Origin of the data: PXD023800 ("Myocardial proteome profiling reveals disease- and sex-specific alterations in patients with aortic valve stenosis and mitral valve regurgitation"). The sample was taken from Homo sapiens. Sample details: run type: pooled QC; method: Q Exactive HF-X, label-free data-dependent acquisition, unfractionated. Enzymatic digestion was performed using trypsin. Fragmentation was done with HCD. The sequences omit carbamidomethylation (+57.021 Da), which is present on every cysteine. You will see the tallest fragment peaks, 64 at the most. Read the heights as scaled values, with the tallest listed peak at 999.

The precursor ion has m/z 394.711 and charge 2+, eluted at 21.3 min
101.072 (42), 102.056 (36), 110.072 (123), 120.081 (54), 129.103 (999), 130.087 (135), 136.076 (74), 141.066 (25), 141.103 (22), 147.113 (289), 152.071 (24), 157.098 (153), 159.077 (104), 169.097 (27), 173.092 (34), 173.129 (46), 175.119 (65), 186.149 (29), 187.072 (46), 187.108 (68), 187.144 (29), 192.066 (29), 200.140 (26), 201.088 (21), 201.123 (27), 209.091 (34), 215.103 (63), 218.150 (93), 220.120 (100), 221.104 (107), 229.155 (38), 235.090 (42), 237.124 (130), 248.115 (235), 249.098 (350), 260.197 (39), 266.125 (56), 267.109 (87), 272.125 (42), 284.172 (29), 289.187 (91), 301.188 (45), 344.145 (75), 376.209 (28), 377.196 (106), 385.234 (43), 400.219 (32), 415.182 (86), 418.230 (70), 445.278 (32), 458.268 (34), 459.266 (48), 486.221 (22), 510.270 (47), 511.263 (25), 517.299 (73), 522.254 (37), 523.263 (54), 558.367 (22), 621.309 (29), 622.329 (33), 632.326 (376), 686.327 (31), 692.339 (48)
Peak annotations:
a2	129.10
y6	632.33
y1	147.11
b2	157.10
y1-17	130.09
y2	218.15
y3	289.19
internal DVEA	415.18
internal DVE	344.15
y5	517.30
y4	418.23
internal VD-28	187.11
internal VD	215.10
b3	272.13
E immonium	102.06
internal EA-28	173.09
y4-18	400.22
y2-17	201.12
y2-18	200.14
internal EA	201.09
Potential peptides:
* GVDVEAAK	99%
Modifications: none | Chemical formula: C33H57N9O13 | Calculated monoisotopic mass: 787.4076 Da | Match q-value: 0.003 | Precursor neutral mass: 787.407 Da | Order not shown by the fragments: G1-V2